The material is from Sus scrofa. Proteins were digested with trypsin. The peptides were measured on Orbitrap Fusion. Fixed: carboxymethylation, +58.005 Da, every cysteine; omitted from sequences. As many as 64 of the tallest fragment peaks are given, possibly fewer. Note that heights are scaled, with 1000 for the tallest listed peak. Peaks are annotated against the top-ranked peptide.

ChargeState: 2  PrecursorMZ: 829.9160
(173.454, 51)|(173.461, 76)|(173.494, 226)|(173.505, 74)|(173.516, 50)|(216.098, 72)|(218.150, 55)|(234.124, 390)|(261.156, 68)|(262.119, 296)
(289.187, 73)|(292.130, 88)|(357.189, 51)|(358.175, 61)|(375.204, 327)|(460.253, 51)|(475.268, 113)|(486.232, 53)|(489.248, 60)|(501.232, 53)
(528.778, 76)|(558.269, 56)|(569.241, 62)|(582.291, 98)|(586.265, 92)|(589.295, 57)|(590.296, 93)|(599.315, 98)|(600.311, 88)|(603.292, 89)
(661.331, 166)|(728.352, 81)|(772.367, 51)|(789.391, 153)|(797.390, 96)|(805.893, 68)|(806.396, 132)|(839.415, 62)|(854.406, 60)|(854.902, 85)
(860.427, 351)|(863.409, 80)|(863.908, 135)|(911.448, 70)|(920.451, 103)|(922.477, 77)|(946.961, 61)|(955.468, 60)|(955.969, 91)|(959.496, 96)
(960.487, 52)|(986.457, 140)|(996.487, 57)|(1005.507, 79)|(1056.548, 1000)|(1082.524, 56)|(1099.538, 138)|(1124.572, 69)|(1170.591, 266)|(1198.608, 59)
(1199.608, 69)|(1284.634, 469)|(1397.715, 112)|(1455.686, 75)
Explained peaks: {"218.15": "y2", "289.19": "y3", "475.27": "y4", "590.30": "y5", "661.33": "y6", "789.39": "y7", "860.43": "y8", "959.50": "y9", "1056.55": "y10", "528.78": "y10^2", "1170.59": "y11", "1284.63": "y12", "1397.72": "y13", "262.12": "b2", "375.20": "b3", "489.25": "b4", "603.29": "b5", "772.37": "y7-NH3", "357.19": "b3-H2O", "358.18": "b3-NH3", "586.27": "b5-NH3", "234.12": "a2", "582.29": "internal PVAQAD"}
Rank 1: NFINNPVAQADWAAK
How sure: confident, 99%
Elemental formula: C75H111N21O22
Share of listed intensity explained: 58%
Bond coverage: 12 of 14
Neutral mass: 1657.817 Da